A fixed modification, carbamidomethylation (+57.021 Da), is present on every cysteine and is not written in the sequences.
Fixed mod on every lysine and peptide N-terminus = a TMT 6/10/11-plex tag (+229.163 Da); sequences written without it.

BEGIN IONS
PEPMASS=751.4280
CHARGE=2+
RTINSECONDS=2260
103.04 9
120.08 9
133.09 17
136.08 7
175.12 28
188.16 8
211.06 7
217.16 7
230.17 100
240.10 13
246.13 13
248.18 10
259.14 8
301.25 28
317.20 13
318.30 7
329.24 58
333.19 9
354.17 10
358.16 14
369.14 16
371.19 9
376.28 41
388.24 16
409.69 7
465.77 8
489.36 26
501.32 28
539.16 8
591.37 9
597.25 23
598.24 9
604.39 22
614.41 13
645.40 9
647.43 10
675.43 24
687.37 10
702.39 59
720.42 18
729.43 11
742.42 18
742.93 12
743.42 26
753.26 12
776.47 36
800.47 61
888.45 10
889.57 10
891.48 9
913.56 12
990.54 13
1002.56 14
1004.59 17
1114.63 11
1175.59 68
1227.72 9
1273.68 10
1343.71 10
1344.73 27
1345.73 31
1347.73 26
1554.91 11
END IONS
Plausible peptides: {"SALLADIQQGTR": 0.99}
PTMs: only the fixed ones
Molecular formula: C61[13C]4H113N18[15N]O21
Theoretical neutral mass: 1500.8463 Da
Matched intensity: 32%
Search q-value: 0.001
Protein: WAS/WASL-interacting protein family member 3 (Wipf3, P0C7L0)
Order taken from the database: A5-D6, G10-T11
Peaks accounted for:
y1	175.12
tag ion	230.17
y2-NH3	259.14
b1	317.20
y3	333.19
b2	388.24
b3	501.32
b4	614.41
y6	702.39
prec-H2O^2+	742.42
b6	800.47
y8	888.45
b7	913.56
y10	1114.63

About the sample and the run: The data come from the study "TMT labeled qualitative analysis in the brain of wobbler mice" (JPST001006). Derived from Mus musculus. Sample conditions: material: brain; tmt mix: wobbler and wild type; fraction: 12. The protease used was trypsin. Instrument used: Q Exactive.